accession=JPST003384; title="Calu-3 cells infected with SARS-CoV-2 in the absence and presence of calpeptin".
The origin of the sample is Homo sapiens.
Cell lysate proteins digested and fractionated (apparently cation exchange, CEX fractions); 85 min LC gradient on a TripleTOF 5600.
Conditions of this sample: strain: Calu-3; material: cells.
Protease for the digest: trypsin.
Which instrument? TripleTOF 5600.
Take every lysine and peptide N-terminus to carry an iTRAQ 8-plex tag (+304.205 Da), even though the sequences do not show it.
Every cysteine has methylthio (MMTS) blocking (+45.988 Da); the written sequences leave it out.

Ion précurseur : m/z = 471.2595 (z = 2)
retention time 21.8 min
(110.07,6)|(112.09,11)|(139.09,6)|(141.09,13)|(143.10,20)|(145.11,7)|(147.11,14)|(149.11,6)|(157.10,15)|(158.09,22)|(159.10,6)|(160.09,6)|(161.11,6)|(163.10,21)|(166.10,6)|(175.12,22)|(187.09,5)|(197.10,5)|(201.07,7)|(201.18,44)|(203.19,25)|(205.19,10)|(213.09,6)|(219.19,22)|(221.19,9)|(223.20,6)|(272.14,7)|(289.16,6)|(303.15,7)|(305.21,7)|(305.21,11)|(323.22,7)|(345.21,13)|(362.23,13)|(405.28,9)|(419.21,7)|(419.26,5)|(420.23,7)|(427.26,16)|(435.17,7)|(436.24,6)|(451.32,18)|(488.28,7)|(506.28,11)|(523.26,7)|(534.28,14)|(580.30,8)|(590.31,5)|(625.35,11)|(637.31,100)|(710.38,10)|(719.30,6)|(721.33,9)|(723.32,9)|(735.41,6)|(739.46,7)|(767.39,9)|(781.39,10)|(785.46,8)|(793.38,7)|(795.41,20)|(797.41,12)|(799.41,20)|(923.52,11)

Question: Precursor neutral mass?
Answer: The m/z less the proton mass (1.00728), all multiplied by 2, is 940.504 Da.

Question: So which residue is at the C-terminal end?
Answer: Arginine, i.e. R.

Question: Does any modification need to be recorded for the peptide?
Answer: No, there is none to report.

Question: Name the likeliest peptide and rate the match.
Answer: GGSFGGR
Probability: 0.98

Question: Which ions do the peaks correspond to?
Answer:
y1 175.12
y1-NH3 158.09
b1 362.23
whole tag 305.21
b3 506.28
immonium R-NH3 112.09
b5 710.38
b6 767.39
y3-NH3 272.14
b3-H2O 488.28
y4-NH3 419.21
y5 523.26
y4 436.24
y3 289.16
b2 419.26